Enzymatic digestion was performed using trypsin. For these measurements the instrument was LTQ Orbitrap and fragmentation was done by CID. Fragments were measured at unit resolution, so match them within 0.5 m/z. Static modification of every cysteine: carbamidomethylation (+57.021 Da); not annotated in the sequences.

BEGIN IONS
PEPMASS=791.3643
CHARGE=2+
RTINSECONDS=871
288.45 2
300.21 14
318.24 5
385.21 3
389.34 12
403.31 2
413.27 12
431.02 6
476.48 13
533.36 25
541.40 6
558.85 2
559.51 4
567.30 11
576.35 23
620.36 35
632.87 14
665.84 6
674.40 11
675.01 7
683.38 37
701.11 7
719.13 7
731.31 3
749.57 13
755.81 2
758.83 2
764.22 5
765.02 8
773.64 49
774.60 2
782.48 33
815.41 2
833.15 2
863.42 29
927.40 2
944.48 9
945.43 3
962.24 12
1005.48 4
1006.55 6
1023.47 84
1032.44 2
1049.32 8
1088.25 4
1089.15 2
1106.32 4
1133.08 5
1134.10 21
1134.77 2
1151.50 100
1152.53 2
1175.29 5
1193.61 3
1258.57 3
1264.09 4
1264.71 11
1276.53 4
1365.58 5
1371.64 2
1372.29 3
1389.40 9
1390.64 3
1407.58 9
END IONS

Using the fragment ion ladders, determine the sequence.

Since the precursor at m/z 791.3643 has charge 2+, its neutral mass is 1580.714 Da.

y series | from C-terminus | start H2O + H+ (19.018):
y? 389.34: +370.32 = a gap, left open
y? 476.48: +87.14 = S
y? 533.36: +56.88 = G
y? 620.36: +87.00 = S
y? 749.57: +129.21 = E
y? 863.42: +113.85 = N
y? 1023.47: +160.05 = C(+57.02)
y? 1151.50: +128.03 = K/Q
y? 1264.71: +113.21 = L/I
y? 1365.58: +100.87 = T
Whole peptide (MH+) minus the last y ion: 216.14 = possibly D + T, or E + S

From a start of one proton (1.007), the b ions read from the N-terminal end:
b? 318.24: +317.23 = possibly M + W
b? 719.13: +400.89 = a gap, left open
b? 962.24: +243.11 = possibly D + K/Q, or E + N, or G + W, or R + S
b? 1049.32: +87.08 = S
b? 1106.32: +57.00 = G
b? 1193.61: +87.29 = S
b? 1407.58: +213.97 = possibly D + V, or L/I + T
The last b ion falls 156.13 short of MH+ minus water, which corresponds to R

These singly charged ions give only part of the sequence: [gap 216.14]TL(K/Q)CNESGS[gap 213.97]R. Read L as L or I.

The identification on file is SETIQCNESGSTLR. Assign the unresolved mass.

216.14: SE, 216.075 by calculation
213.97: TL, 214.132 by calculation
Whole peptide: calculated 1580.710 Da, measured 1580.714.

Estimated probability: 99%
Peak assignments: y10 (1151.50); y9 (1023.47); y12 2+ (683.38); y6 (620.36); precursor-H2O 2+ (782.48); y8 (863.42); y5 (533.36); y10 2+ (576.35); b3-H2O (300.21); y11 2+ (632.87); y7 (749.57); y4 (476.48); b8 (962.24); b4-H2O (413.27); y3 (389.34); y11 (1264.71); y10-H2O 2+ (567.30); y12-H2O 2+ (674.40); b13 (1407.58); b8-H2O (944.48); b9 (1049.32); b6 (719.13); y9-NH3 (1006.55); b5-H2O (541.40); b3 (318.24); y12 (1365.58); b10 (1106.32); b12-H2O (1276.53); y9-H2O (1005.48); b11 (1193.61); y7-H2O (731.31); b7-H2O (815.41); b9-NH3 (1032.44); a4 (403.31); y10 isotope (1152.53)